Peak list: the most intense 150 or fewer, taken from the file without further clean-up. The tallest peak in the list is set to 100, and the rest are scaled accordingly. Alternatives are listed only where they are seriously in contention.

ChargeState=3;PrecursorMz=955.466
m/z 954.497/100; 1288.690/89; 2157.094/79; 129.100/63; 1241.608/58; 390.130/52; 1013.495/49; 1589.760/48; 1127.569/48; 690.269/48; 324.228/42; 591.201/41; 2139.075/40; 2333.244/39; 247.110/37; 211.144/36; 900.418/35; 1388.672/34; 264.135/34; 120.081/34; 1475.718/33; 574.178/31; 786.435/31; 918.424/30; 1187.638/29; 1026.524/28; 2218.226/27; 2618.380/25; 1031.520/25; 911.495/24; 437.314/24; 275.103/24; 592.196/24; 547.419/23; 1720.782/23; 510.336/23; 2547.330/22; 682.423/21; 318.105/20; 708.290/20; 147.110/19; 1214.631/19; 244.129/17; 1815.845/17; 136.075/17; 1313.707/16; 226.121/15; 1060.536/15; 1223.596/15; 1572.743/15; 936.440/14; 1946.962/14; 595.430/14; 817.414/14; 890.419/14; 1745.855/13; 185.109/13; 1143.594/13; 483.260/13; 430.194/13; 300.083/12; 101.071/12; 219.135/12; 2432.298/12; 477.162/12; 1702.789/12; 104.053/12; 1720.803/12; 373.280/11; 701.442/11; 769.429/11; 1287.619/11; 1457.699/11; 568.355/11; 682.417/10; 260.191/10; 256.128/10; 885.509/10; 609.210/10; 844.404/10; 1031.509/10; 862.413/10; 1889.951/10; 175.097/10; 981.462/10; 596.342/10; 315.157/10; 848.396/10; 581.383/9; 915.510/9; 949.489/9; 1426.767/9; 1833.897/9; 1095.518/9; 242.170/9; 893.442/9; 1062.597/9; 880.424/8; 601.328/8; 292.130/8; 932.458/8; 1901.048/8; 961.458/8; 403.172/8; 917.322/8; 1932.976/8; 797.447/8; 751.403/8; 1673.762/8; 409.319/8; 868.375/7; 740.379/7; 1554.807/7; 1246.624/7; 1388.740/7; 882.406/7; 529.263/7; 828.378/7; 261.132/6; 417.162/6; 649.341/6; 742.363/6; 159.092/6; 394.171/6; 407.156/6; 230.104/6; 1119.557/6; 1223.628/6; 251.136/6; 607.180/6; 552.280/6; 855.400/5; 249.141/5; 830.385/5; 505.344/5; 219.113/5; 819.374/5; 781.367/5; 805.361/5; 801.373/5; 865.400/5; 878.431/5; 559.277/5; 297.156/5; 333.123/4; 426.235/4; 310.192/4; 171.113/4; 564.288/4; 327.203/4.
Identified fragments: 2157.094 (y19+); 1241.608 (y11+); 390.130 (b3-NH3+); 1013.495 (b9-H2O+); 1589.760 (y14+); 1127.569 (y10+); 690.269 (b6-H2O+); 324.228 (internal-PLL); 591.201 (b5-H2O+); 2139.075 (y19-H2O+); 211.144 (internal-PL); 900.418 (b8-H2O+); 1388.672 (y12+); 264.135 (a2+); 120.081 (imm(F)); 1475.718 (y13+); 918.424 (b8+); 1026.524 (y9+); 911.495 (y8+); 437.314 (internal-PLLL); 275.103 (b2-NH3+); 592.196 (b5-NH3+); 1720.782 (b15-NH3+); 510.336 (y4+); 682.423 (y6+); 708.290 (b6+); 147.110 (y1+); 1815.845 (y16-H2O+); 136.075 (imm(Y)); 1223.596 (y11-H2O+); 1572.743 (y14-NH3+); 1946.962 (y17+); 101.071 (a1+); 477.162 (b4-NH3+); 1702.789 (y15-H2O+); 104.053 (imm(M)); 1720.803 (y15+); 373.280 (y3+); 1457.699 (y13-H2O+); 568.355 (internal-PLLLM); 609.210 (b5+); 1031.509 (b9+); 581.383 (y5+); 1833.897 (y16+); 292.130 (b2+); 797.447 (y7+); 417.162 (internal-DSDV); 407.156 (b3+); 333.123 (internal-MNS); 564.288 (y10++)
Candidates:
1) QYDSDVPLLLMNSFNTDNDTAHLIK (99%)
Modified residues: none; Formula: C125H194N32O43S; Theoretical neutral mass: 2863.3698 Da; Bond coverage: 20 of 24; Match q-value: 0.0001; Precursor neutral mass: 2863.376 Da; Order taken from the database: Q1-Y2, S4-D5, P7-L8

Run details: Proteolytic enzyme: trypsin.